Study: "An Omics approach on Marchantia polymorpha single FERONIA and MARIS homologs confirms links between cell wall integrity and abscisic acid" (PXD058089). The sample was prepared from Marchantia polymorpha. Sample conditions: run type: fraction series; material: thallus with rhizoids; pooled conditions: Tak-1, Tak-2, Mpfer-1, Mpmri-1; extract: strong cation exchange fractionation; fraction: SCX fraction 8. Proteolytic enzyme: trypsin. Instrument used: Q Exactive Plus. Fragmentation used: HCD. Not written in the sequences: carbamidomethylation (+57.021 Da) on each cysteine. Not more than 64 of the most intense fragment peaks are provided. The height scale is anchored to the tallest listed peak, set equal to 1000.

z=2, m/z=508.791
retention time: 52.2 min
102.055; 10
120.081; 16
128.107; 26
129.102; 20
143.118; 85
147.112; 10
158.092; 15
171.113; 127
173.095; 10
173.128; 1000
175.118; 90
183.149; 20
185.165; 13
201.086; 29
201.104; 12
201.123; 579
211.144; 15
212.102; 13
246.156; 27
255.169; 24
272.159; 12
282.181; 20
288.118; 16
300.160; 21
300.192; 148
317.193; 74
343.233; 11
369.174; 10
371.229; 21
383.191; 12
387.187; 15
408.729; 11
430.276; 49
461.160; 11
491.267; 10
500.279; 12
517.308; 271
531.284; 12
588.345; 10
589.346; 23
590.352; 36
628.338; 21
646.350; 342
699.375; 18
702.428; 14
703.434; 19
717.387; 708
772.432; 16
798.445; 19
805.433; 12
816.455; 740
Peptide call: SIVAESLAAR, 99%
Mods: none
Formula: C43H77N13O15
Calculated monoisotopic mass: 1015.5662 Da
Explained intensity: 92%
Bonds covered: 8 of 9
Annotation: 175.118 y(1) +R; 246.156 y(2) +A; 317.193 y(3) +A; 430.276 y(4) +L; 517.308 y(5) +S; 646.350 y(6) +E; 717.387 y(7) +A; 816.455 y(8) +V; 408.729 y(8)++; 201.123 b(2) +SI; 300.192 b(3) +V; 371.229 b(4) +A; 158.092 y(1)-NH3; 628.338 y(6)-H2O; 699.375 y(7)-H2O; 798.445 y(8)-H2O; 282.181 b(3)-H2O; 173.128 a(2); 343.233 a(4); 143.118 int VA-CO; 171.113 int VA; 201.086 int AE; 272.159 int SLA; 288.118 int AES; 387.187 int VAES; 102.055 immonium E